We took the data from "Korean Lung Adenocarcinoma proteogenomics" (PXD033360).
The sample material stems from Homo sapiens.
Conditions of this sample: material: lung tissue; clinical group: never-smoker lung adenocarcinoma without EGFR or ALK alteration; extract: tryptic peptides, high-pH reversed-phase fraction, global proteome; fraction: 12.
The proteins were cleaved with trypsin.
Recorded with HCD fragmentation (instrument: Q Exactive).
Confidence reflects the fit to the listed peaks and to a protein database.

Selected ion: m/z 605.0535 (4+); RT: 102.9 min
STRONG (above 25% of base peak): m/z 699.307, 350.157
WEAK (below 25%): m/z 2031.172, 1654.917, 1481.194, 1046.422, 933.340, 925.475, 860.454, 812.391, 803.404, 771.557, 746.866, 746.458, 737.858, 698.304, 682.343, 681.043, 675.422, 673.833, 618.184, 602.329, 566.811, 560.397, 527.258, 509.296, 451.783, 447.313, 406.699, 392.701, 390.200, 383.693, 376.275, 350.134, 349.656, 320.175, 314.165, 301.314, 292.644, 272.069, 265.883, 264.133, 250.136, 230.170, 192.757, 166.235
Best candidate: [TMT6plex]-C[Carbamidomethyl]HGDLLEC[Carbamidomethyl]ADDRADLAK[TMT6plex] (confidence 99%)
PTMs: a TMT 6/10/11-plex tag on the N-terminus, carbamidomethylation on C1, carbamidomethylation on C8 and a TMT 6/10/11-plex tag on K17 | Calculated monoisotopic mass: 2416.1881 Da | Precursor error: -1.3 ppm | Matched intensity: 81% | Cleavages seen: 16 of 16 | Peptide ends: one end was not made by the enzyme | Stretches of unproven order: none
Peak assignments: {"y1": 376.275, "y2": 447.313, "y3": 560.397, "y4": 675.422, "y5": 746.458, "y6^2": 451.783, "y7^2": 509.296, "y8^2": 566.811, "y9^2": 602.329, "y10^2": 682.343, "y11^2": 746.866, "y12^2": 803.404, "b1": 390.200, "b2": 527.258, "b2^2": 264.133, "b3^2": 292.644, "b4": 699.307, "b4^2": 350.157, "b5": 812.391, "b5^2": 406.699, "b6": 925.475, "y10-17^2": 673.833, "y11-18^2": 737.858, "intact tag": 230.170}